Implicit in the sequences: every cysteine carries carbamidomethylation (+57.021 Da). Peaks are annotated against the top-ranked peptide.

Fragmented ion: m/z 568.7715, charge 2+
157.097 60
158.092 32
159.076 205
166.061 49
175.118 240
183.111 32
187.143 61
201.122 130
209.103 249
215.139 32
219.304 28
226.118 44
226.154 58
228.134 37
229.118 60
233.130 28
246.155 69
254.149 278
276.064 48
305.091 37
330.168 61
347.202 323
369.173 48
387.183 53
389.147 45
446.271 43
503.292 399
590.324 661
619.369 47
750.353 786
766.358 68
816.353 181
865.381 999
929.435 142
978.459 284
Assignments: 175.118 = y1, 246.155 = y2, 347.202 = y3, 446.271 = y4, 503.292 = y5, 590.324 = y6, 750.353 = y7, 865.381 = y8, 978.459 = y9, 159.076 = b2, 387.183 = b4, 158.092 = y1-NH3, 254.149 = b3-H2O, 369.173 = b4-H2O, 157.097 = GV internal, 183.111 = VT-H2O internal, 187.143 = TL-CO internal, 201.122 = VT internal, 215.139 = TL internal, 229.118 = LD internal, 276.064 = DC internal, 305.091 = CSG internal, 389.147 = LDC internal
Plausible peptides:
* GTLDCSGVTAR (0.99)
Molecular formula: C44H77N15O18S | Calculated monoisotopic mass: 1135.5292 Da | Share of listed intensity explained: 83% | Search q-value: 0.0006 | Neutral mass: 1135.528 Da

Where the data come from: The proteins underwent trypsin digestion. Spectrometer: Q Exactive.